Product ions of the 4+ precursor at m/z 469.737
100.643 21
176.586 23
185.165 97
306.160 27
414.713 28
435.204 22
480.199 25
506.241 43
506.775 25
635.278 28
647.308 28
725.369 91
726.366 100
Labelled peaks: 306.16: y2, 435.20: y3, 506.24: y4, 635.28: y5, 414.71: b7 2+, 506.78: b9 2+
Sequence: KAERDDLIAQTEAEMR (probable, 90%)
Modifications: none
Chemical formula: C76H130N24O29S
Calculated monoisotopic mass: 1874.9156 Da
Backbone bonds with an ion: 6 of 15
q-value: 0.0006
Protein: GatB/YqeY domain-containing protein (CPZ25_017450, A0A4P9CDS7)
Residues: 69-84
Measured neutral mass: 1874.919 Da

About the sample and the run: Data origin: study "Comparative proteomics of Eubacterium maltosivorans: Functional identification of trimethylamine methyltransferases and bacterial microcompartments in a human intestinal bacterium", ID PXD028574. The sample was sourced from Eubacterium maltosivorans. Experimental condition: material: cells; medium: basal medium with 2.5 g/L peptone and 2.5 g/L yeast extract; treatment: carnitine; dose: 20 mM; time: late exponential phase. The digest was prepared with trypsin. Note that the data were acquired on Orbitrap Exploris 480 with HCD fragmentation.